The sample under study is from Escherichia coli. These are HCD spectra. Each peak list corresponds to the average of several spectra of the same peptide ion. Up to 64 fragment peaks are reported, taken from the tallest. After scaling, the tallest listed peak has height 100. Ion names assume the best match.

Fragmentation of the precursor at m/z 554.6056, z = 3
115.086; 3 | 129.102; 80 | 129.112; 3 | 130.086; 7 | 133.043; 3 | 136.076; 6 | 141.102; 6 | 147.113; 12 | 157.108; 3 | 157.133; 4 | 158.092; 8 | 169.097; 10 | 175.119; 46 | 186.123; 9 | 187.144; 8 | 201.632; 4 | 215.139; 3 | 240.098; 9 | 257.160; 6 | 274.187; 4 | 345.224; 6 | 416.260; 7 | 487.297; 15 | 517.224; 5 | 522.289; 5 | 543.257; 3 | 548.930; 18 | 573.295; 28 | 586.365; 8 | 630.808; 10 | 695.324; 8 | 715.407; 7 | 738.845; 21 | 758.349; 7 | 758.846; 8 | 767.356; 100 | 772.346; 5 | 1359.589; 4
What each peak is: 175.119 [y1], 274.187 [y2], 345.224 [y3], 416.260 [y4], 487.297 [y5], 586.365 [y6], 715.407 [y7], 573.295 [y10++], 630.808 [y11++], 695.324 [y12++], 738.845 [y13++], 767.356 [y14++], 186.123 [b2], 517.224 [b5], 157.108 [y1-H2O], 158.092 [y1-NH3], 257.160 [y2-NH3], 758.349 [y14-H2O++], 758.846 [y14-NH3++], 169.097 [b2-NH3], 548.930 [parent-NH3+++], 129.112 [immonium R], 133.043 [immonium C(cam)]
Putative IDs:
1) KGSEDNC(cam)REVAAAVR (confidence 99%)
Modified residues: carbamidomethylation on C7 | Bonds covered: 12 of 14 | Protein: Probable phosphatase YcdX (ycdX, P75914) | Taxon: Escherichia coli | Order not shown by the fragments: N6-R8